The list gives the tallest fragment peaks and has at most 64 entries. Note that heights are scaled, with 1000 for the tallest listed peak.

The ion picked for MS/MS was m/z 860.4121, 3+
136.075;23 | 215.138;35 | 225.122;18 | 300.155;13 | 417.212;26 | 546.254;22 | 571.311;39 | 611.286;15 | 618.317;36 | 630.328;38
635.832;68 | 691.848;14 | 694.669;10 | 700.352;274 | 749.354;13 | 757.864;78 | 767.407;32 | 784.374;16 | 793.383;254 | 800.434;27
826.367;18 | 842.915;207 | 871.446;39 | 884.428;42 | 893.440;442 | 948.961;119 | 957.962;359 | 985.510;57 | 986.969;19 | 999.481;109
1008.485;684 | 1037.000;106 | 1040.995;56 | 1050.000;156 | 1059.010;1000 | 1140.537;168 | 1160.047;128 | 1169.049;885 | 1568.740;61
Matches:
  ELGYTTETVADEERNAGLGNGGLGR (confidence 0.99)
Mods: none
Elemental formula: C106H171N33O42
Monoisotopic mass: 2578.2259 Da
Precursor mass error: -4.4 ppm
Bonds covered: 15 of 24
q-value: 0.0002
Protein: Alpha-1,4 glucan phosphorylase (PPAR00522_LOCUS10682, A0A7S0V133)
Position in protein: 148-172
Measured neutral mass: 2578.214 Da
Residues the ladder does not order: E1-L2, N15-A16, G17-L18, G19-R25
Peak assignments:
136.075;23 Y immonium | 215.138;35 a2 | 225.122;18 b2-H2O | 300.155;13 b3 | 417.212;26 ? | 546.254;22 b5-H2O | 571.311;39 y12++ | 611.286;15 ? | 618.317;36 ? | 630.328;38 y7
635.832;68 y13++ | 691.848;14 ? | 694.669;10 ? | 700.352;274 y14++ | 749.354;13 y15-NH3++ | 757.864;78 y15++ | 767.407;32 ? | 784.374;16 y16-H2O++ | 793.383;254 y16++ | 800.434;27 y9
826.367;18 ? | 842.915;207 y17++ | 871.446;39 ? | 884.428;42 y18-H2O++ | 893.440;442 y18++ | 948.961;119 y19-H2O++ | 957.962;359 y19++ | 985.510;57 y11 | 986.969;19 ? | 999.481;109 y20-H2O++
1008.485;684 y20++ | 1037.000;106 ? | 1040.995;56 ? | 1050.000;156 y21-H2O++ | 1059.010;1000 y21++ | 1140.537;168 y22++ | 1160.047;128 y23-H2O++ | 1169.049;885 y23++ | 1568.740;61 y16-NH3

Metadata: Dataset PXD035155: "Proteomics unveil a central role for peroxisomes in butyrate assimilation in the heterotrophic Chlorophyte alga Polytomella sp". The biological material was derived from Polytomella sp. SAG 198.80. The sample: strain: SAG 198.80; material: cells; medium: HBP medium with butyrate (1 gC/L); time: exponential growth phase. Digest: trypsin. The mass spectrometer used for acquisition was Q Exactive HF.